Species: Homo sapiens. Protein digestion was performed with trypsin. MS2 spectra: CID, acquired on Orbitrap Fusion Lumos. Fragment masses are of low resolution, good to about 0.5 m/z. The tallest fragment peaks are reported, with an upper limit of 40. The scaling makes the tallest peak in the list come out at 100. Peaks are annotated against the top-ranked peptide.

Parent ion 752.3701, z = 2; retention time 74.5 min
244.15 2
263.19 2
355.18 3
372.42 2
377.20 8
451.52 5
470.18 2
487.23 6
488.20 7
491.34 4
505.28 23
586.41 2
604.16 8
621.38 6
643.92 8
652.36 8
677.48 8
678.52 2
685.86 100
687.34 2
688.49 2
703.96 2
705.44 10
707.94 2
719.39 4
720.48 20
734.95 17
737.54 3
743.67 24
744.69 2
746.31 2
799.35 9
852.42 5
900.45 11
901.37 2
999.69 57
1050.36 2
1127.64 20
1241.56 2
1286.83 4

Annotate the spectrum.
263.19 -> y2, 377.20 -> y3, 604.16 -> y5, 705.44 -> y6, 852.42 -> y7, 652.36 -> b3, 799.35 -> b4, 900.45 -> b5, 1127.64 -> b7, 1241.56 -> b8, 488.20 -> y4-NH3, 586.41 -> y5-H2O, 687.34 -> y6-H2O, 505.28 -> y4 or b2, 999.69 -> b6 or y8, 743.67 -> precursor-H2O++, 901.37 -> b5 iso1

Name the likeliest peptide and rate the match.
[+304.2071]-SIM[+15.9949]FTVQNED [confident, 99%]

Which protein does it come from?
Interleukin-18 (IL18, Q14116), residues 184 to 193.

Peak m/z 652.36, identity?
For m/z 652.36, the assignment is b3: the first 3 residues (SIM), charge 1+.